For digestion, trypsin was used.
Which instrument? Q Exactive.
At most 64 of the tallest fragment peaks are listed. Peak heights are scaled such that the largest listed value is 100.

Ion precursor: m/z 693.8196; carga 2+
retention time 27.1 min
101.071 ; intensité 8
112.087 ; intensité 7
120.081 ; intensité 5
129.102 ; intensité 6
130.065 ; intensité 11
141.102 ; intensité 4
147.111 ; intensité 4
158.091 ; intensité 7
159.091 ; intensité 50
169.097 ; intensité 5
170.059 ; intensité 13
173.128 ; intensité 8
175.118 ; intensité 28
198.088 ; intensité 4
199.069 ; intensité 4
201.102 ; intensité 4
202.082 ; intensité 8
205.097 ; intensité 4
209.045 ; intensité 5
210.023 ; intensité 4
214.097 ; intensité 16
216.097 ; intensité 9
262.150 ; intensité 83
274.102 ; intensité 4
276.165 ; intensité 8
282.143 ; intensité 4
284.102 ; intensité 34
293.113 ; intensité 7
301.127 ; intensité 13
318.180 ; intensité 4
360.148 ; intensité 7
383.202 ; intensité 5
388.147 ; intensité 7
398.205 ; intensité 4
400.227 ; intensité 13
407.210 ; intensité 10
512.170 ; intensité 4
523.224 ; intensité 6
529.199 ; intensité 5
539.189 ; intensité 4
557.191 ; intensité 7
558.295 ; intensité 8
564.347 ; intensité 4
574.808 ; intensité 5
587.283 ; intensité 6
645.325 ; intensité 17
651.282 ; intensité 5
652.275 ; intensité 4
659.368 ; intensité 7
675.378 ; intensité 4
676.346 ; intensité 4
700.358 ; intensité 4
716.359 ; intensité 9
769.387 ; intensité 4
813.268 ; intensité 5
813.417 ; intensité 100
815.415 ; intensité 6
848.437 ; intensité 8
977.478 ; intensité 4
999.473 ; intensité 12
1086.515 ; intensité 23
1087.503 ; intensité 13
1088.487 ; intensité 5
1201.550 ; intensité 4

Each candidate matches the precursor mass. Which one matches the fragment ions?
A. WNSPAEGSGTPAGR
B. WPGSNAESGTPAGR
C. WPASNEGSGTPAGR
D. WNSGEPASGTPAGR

D
Count of matched b and y ions: 7 for A, 4 for B, 4 for C and 10 for D.

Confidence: confident, 99%
Assignments:
112.087,imm R-NH3
141.102,int. PA-CO
158.091,y1-NH3
159.091,imm W
169.097,int. PA
175.118,y1
202.082,int. NS
216.097,int. ASG
274.102,int. SGE
284.102,b2-NH3
301.127,b2
383.202,y4-NH3
398.205,y9-H2O++
400.227,y4
407.210,y9++
557.191,b5-NH3
558.295,y6
645.325,y7
716.359,y8
813.417,y9
999.473,y11
1086.515,y12